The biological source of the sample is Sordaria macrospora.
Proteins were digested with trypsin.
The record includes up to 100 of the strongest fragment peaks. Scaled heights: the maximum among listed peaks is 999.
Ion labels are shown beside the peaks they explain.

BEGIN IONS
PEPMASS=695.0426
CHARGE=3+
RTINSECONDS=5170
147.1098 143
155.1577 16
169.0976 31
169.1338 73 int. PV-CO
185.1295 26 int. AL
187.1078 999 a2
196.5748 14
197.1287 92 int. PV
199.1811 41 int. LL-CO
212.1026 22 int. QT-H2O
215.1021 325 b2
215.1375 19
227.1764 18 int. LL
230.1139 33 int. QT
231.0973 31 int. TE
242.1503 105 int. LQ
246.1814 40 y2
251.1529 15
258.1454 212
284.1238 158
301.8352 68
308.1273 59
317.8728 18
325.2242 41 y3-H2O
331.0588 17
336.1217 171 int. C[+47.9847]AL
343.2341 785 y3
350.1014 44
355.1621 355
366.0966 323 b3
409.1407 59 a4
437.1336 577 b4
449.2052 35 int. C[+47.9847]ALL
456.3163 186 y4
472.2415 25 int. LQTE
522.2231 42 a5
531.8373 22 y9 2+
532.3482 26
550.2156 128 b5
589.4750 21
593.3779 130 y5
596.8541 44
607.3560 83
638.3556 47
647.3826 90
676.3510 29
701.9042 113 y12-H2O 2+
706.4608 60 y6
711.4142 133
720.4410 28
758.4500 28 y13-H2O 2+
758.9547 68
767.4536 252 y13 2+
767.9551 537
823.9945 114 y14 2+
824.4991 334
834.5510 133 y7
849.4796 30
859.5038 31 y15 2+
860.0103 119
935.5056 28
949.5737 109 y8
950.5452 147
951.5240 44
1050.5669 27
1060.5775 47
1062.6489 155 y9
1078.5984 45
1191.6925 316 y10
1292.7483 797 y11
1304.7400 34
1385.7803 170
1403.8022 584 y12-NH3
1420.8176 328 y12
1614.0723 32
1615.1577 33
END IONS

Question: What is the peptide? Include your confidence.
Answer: DVC[+47.9847]ALLQTEIDKLHLPVK
Certainty: fairly high, 90%

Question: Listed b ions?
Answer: b2, b3, b4 and b5.

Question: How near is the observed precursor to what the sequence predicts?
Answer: By calculation the m/z is 695.0416, which means an error of +1.4 ppm.

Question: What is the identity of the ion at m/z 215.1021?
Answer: That peak, m/z 215.1021, is b2: the first 2 residues (DV), charge 1+.